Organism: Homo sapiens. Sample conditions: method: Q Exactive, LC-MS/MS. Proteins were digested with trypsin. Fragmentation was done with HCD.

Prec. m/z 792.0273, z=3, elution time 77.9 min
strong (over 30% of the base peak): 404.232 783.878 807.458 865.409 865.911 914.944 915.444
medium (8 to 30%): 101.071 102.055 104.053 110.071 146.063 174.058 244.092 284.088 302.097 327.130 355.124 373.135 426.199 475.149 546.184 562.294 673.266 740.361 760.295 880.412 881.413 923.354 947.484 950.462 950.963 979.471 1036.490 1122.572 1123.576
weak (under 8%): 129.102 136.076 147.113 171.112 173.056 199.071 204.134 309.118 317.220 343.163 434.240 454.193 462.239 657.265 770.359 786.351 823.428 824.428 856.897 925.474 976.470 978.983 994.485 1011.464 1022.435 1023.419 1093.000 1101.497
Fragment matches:
102.055,immonium E
104.053,immonium M
136.076,immonium Y
404.232,y8++
673.266,int(PTTEED)
740.361,y14++
783.878,y15++
786.351,parent-NH3+++
807.458,y8
856.897,y16-NH3++
865.409,y16++
865.911,y16++ 13C
914.944,y17++
915.444,y17++ 13C
950.462,y18++
950.963,y18++ 13C
First choice: [Carbamyl]-MENGAVYSPTTEEDPGPARGPR (prob. 90%)
Modifications: carbamylation on the N-terminus
Monoisotopic mass: 2373.0655 Da
Precursor mass error: -2.3 ppm
Explained intensity: 55%
Bond coverage: 6 of 21
Measured neutral mass: 2373.060 Da
Residues whose order the peaks leave open: M1-G4, P9-D14, P15-R22